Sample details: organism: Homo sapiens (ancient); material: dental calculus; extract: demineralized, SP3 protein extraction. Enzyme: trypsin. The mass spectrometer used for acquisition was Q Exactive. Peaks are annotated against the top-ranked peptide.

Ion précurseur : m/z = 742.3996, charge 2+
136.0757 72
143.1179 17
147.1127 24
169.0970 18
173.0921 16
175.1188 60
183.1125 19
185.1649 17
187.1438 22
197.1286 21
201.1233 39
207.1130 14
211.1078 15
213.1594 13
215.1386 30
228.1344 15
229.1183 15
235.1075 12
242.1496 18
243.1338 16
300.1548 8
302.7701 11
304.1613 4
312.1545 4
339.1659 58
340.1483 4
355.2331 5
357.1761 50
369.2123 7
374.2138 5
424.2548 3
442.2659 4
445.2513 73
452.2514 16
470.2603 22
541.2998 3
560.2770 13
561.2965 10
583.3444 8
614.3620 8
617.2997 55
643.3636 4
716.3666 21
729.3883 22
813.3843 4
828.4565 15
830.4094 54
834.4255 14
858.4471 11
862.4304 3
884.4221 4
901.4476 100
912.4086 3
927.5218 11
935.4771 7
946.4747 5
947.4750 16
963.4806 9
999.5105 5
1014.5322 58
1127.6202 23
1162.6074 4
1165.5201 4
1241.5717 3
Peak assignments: 175.1188 [y1] | 201.1233 [a2] | 211.1078 [b2-H2O] | 228.1344 [internal-VQ] | 229.1183 [b2] | 242.1496 [internal-QL] | 339.1659 [b3-H2O] | 340.1483 [b3-NH3] | 355.2331 [internal-QLL] | 357.1761 [b3] | 374.2138 [y4] | 442.2659 [a4] | 445.2513 [y5] | 452.2514 [b4-H2O] | 470.2603 [b4] | 560.2770 [y6] | 583.3444 [b5] | 617.2997 [y7] | 716.3666 [y8] | 813.3843 [y9-NH3] | 830.4094 [y9] | 884.4221 [y10-NH3] | 901.4476 [y10] | 1014.5322 [y11] | 1127.6202 [y12]
Likeliest peptide: EVQLLANVGDAAGAR (0.99)
Molecular formula: C62H106N20O22; Calculated monoisotopic mass: 1482.7791 Da; Explained intensity: 59%; Bonds covered: 11 of 14; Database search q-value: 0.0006